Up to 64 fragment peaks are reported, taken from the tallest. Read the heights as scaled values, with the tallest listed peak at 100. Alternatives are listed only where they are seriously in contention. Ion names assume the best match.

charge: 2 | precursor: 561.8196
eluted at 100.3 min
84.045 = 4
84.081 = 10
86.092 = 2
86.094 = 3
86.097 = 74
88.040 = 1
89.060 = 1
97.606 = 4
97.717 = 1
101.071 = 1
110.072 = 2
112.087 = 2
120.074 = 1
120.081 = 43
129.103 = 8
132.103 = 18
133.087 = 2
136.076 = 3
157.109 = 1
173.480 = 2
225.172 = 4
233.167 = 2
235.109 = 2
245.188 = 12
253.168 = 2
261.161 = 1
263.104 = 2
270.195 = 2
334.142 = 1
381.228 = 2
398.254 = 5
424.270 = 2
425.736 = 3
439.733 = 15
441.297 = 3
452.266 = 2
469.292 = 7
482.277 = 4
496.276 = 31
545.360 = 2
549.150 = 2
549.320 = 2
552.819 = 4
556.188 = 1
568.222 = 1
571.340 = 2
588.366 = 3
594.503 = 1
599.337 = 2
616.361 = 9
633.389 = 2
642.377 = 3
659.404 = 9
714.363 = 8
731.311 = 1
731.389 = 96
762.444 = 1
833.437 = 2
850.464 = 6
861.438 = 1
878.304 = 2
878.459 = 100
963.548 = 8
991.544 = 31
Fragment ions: {"imm(Q-NH3)": 84.045, "imm(L/I)": 86.097, "imm(D)": 88.040, "imm(Q)": 101.071, "imm(R-NH3)": 112.087, "imm(F)": 120.081, "y1": 132.103, "internal FL-CO": 233.167, "internal FD-CO": 235.109, "y2": 245.188, "b2-NH3": 253.168, "internal FL": 261.161, "internal FD": 263.104, "b2": 270.195, "internal AFD": 334.142, "b3-NH3": 381.228, "b3": 398.254, "b7 2+": 439.733, "a4": 441.297, "b4-NH3": 452.266, "b4": 469.292, "b8 2+": 496.276, "p-H2O 2+": 552.819, "a5": 588.366, "b5-NH3": 599.337, "b5": 616.361, "b6-NH3": 714.363, "b6": 731.389, "a7": 850.464, "b7-NH3": 861.438, "b7": 878.459, "a8": 963.548, "b8": 991.544}
Top hit: RLQAFDFLL
Match probability: 99%
Modifications: none; Bond coverage: 7 of 8; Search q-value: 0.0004; Taxon: Homo sapiens; Neutral mass: 1121.625 Da; Residues whose order the peaks leave open: R1-L2

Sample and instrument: The sample comes from Homo sapiens. Conditions of this sample: run type: fraction series; strain: SK-N-MC expressing HLA-A*02:01; material: cells; health: Ewing sarcoma; treatment: interferon gamma; dose: 100 IU/mL; time: 24 h; extract: HLA class I peptides (bb7.2 immunoprecipitation); fraction: 7. The experiment did not involve protease digestion of the sample. Spectra were recorded on Orbitrap Fusion using HCD fragmentation.